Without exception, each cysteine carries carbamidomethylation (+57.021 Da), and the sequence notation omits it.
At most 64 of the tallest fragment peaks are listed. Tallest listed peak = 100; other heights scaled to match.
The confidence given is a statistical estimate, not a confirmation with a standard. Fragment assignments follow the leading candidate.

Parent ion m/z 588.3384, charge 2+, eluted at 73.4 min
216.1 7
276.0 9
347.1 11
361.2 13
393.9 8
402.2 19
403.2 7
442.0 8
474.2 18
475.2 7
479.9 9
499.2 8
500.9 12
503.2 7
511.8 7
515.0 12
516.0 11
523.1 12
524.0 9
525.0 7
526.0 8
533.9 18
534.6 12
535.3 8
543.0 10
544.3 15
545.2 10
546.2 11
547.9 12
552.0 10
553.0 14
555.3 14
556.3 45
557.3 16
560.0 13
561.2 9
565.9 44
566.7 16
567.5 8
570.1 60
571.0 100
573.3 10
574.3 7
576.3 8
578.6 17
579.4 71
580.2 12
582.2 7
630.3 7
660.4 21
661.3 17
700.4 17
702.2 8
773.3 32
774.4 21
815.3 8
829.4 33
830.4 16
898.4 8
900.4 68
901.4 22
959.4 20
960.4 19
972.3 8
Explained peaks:
361.2 → y3
474.2 → y4
700.4 → y6
829.4 → y7
900.4 → y8
276.0 → b2
347.1 → b3
702.2 → b6
815.3 → b7
898.4 → b8-H2O
579.4 → precursor-H2O²⁺
475.2 → y4 iso1
830.4 → y7 iso1
901.4 → y8 iso1
Candidate sequences: {"M[Oxidation]QAEILLTLK": "almost certain"}
PTMs: oxidation on M1
Elemental formula: C52H94N12O16S
Theoretical neutral mass: 1174.6631 Da
Precursor mass error: -0.8 ppm
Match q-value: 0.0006
Protein: Transcriptional regulator ModE (modE, P0A9G9)
Precursor neutral mass: 1174.662 Da
Stretches of unproven order: M1-Q2, T8-K10

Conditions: Sample from Escherichia coli. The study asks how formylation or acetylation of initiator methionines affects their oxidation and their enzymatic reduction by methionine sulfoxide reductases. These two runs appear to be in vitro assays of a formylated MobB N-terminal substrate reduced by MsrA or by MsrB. Experimental condition: method: C18 nanoLC, Orbitrap Fusion Lumos, positive mode, DDA CID. The proteins had been digested by trypsin. Precursors were fragmented using CID. The fragment scans are low resolution (about ±0.5 m/z).